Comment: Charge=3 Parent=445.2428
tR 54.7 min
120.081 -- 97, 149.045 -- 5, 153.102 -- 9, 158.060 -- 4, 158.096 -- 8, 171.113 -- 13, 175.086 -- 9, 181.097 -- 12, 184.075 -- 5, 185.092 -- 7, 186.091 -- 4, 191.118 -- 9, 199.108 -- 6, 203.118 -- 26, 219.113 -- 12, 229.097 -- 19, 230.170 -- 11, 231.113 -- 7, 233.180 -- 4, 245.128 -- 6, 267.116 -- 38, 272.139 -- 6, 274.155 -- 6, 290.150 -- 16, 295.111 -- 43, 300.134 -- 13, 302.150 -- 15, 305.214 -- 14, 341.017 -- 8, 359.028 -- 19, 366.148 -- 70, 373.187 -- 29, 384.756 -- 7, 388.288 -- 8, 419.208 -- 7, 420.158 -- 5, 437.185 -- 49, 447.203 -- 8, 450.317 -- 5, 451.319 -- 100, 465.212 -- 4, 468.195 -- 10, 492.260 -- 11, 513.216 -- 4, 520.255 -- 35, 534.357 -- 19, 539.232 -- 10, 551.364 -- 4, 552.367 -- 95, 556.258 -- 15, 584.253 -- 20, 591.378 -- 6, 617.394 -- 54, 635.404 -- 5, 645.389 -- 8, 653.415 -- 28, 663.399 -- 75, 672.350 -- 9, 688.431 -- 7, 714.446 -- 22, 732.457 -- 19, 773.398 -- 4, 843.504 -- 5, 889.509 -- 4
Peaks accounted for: immonium F (120.081); internal PT-CO (171.113); internal PT-H2O (181.097); internal FA-CO (191.118); internal PT (199.108); internal FA (219.113); b2-CH4SO (231.113); internal FP (245.128); a2 (267.116); internal FAA (290.150); b2 (295.111); b3-CH4SO (302.150); tag ion (305.214); b3 (366.148); b4-CH4SO (373.187); b4 (437.185); y1 (451.319); b5-CH4SO (520.255); y2-H2O (534.357); y2 (552.367); a5 (556.258); b5 (584.253); y3-H2O (635.404); y3 (653.415); y4-H2O (732.457)
Rank 1: M(+15.99)FAAFPTTK(+304.21)
Confidence in the match: 99%
Close rivals: -
PTMs: oxidation on M1 and a TMTpro tag on K9
Formula: C56[13C]7H97N11[15N]2O16S
Calculated mass: 1332.7072 Da
Mass error: -0.5 ppm
Bond coverage: 7 of 8
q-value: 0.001
Order not fixed by the main ion series: M1-F2

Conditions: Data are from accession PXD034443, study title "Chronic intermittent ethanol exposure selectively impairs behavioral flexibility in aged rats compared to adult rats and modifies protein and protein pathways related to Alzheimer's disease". The sample was prepared from Rattus norvegicus. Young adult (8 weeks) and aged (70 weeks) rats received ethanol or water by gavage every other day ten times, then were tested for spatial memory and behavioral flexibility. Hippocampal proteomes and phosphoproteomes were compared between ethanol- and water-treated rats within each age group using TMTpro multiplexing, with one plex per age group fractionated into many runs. Sample details: material: hippocampus; time: aged (70 weeks old at start); tmt mix: ethanol gavage and water gavage rats; fraction: 17. Digestion enzyme: trypsin. The mass spectrometer was Q Exactive HF.